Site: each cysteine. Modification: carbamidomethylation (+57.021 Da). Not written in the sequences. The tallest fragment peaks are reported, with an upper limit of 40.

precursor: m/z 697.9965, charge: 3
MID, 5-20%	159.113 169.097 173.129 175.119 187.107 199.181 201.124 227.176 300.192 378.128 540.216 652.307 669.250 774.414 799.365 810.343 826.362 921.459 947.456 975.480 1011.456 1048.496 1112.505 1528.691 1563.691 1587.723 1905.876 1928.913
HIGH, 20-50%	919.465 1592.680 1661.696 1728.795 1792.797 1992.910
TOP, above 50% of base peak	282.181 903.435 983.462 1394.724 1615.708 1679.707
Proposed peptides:
- VSLISGGGS(fo)GHEPSFSSM(ox)VGR [0.65]
- VSLIS(fo)GGGSGHEPSFSSM(ox)VGR [0.15]
Same sequence; the site is what is uncertain.
Peak labels, assuming the first: {"159.113": "a2+", "169.097": "b2-H2O+", "173.129": "SL-CO internal", "175.119": "y1+", "187.107": "b2+", "199.181": "LI-CO internal", "201.124": "SL internal", "227.176": "LI internal", "282.181": "b3-H2O+", "300.192": "b3+", "652.307": "y6+", "919.465": "y9-CH4SO+", "983.462": "y9+", "1112.505": "y10+", "1592.680": "y16+", "1615.708": "y17-CH4SO+", "1661.696": "y17-H2O+", "1679.707": "y17+", "1728.795": "y18-CH4SO+", "1792.797": "y18+", "1905.876": "y19+", "1928.913": "y20-CH4SO+", "1992.910": "y20+"}

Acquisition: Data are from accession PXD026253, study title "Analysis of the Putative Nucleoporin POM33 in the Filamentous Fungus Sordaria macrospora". Source organism: Sordaria macrospora. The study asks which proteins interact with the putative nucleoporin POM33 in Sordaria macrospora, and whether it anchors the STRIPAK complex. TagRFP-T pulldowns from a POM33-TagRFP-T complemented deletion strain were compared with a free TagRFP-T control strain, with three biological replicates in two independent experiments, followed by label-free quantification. The sample: material: mycelium; medium: biomalt maize medium (BMM), liquid; time: 3 days growth; extract: anti-TagRFP-T pulldown, in-gel tryptic digest. Protein cleavage by trypsin. Source instrument: Q Exactive HF. Where isotope peaks gave a fragment's charge, it was converted to its singly charged m/z.